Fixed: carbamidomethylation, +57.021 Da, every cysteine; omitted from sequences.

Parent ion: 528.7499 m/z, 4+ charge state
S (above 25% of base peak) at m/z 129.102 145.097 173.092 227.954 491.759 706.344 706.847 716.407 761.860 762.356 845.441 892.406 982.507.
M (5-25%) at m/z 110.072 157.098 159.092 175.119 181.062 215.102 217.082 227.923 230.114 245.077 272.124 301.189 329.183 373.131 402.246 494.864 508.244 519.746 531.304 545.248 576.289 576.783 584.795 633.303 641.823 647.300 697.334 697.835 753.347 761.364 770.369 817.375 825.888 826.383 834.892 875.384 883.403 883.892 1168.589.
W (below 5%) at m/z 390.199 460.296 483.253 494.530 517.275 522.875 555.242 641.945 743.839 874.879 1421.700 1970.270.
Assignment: TAGVDEQENWHEGKENIR
Estimated confidence: secure
Mods: none
Calculated monoisotopic mass: 2110.9668 Da
Precursor error: +1.7 ppm
Bond coverage: 13 of 17
Residues the ladder does not order: T1-A2, G13-E15, N16-I17
Fragment ions: 175.12 is y1 | 402.25 is y3 | 716.41 is y6 | 845.44 is y7 | 982.51 is y8 | 491.76 is y8^2+ | 1168.59 is y9 | 584.80 is y9^2+ | 390.20 is y9^3+ | 641.82 is y10^2+ | 706.34 is y11^2+ | 770.37 is y12^2+ | 834.89 is y13^2+ | 892.41 is y14^2+ | 647.30 is y16^3+ | 173.09 is b2 | 230.11 is b3 | 329.18 is b4 | 576.29 is y9-NH3^2+ | 633.30 is y10-NH3^2+ | 697.33 is y11-H2O^2+ | 761.36 is y12-H2O^2+ | 761.86 is y12-NH3^2+ | 825.89 is y13-H2O^2+ | 826.38 is y13-NH3^2+ | 883.40 is y14-H2O^2+ | 883.89 is y14-NH3^2+ | 555.24 is b6-H2O | 145.10 is a2 | 301.19 is a4 | 129.10 is int GV-CO | 157.10 is int GV | 215.10 is int VD | 217.08 is int DE-CO | 245.08 is int DE | 272.12 is int GVD | 110.07 is imm(H) | 159.09 is imm(W) | 697.84 is y11-H2O^2+ isotope | 706.85 is y11^2+ isotope | 762.36 is y12-NH3^2+ isotope

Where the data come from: The study's record names Mus musculus and Heterocephalus glaber. Tissue homogenized in RIPA, SDS-PAGE, gel bands (22-65 kDa) excised, reduced, alkylated, trypsin digested, StageTip cleanup; nanoLC C18 on Orbitrap Exploris 480 with FAIMS (-40/-60 V), DDA top 12. Sample conditions: extract: in-gel tryptic digest. Proteins were cut into peptides with trypsin. MS/MS on Orbitrap Exploris 480, fragmentation by HCD.